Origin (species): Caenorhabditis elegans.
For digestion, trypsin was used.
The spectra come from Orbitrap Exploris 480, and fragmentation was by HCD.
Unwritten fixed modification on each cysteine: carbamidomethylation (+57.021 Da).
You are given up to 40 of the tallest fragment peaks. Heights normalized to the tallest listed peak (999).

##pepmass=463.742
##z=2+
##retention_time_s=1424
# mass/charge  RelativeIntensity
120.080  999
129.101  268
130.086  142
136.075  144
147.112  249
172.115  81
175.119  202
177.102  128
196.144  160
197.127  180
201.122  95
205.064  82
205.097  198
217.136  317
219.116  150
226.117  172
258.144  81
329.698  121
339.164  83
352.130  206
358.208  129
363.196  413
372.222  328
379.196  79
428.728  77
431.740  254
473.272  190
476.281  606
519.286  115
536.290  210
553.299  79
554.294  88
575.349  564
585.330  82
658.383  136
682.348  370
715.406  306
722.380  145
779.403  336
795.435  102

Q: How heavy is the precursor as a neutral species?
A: First m/z − 1.00728, then × 2: 925.469 Da.

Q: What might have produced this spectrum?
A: FGM[Oxidation]VISTR (prob. 0.99)

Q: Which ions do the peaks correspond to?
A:
y1	175.119
y3	363.196
y4	476.281
y5	575.349
y6	722.380
y7	779.403
b2	205.097
b3	352.130
y6-64	658.383
y7-64	715.406
a2	177.102
precursor-64(2+)	431.740
IS internal	201.122
GM[Oxidation] internal	205.064
F immonium	120.080

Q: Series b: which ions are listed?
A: b2 and b3.